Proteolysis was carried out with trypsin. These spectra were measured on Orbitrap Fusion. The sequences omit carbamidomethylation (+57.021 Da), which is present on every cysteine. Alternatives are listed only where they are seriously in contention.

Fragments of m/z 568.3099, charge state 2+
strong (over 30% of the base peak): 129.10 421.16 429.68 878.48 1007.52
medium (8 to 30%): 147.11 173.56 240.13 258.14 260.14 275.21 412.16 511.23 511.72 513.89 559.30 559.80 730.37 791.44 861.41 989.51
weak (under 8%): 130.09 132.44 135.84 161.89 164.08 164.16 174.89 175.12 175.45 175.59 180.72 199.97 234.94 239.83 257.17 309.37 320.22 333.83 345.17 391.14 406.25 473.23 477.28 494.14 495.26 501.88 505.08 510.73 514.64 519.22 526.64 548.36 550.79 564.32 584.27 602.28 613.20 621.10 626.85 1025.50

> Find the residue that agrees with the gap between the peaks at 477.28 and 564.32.
Taking the difference yields 87.04, in agreement with serine (S), residue mass 87.03.

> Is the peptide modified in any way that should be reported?
No, none to report.

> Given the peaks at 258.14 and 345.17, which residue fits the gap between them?
A difference of 87.03 is observed; it matches serine (S), residue mass 87.03.

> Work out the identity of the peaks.
y1-H2O at 129.10, y9 at 878.48, y10 at 1007.52, p-NH3^2+ at 559.80, b9 at 861.41, y1 at 147.11, b2-H2O at 240.13, b10 at 989.51, y2 at 275.21, b8 at 730.37, y8 at 791.44, p-H2O^2+ at 559.30, int. MK at 260.14, b2 at 258.14, y3 at 406.25, y1-NH3 at 130.09, b10^2+ at 495.26, y5 at 564.32, y4 at 477.28, b3 at 345.17

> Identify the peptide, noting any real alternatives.
- KESGGLSAMKK | high

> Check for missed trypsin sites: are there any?
Cleavage did not occur after K1 and K10; the total is 2.

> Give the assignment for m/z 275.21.
m/z 275.21: y2, the last 2 residues (KK), charge 1+.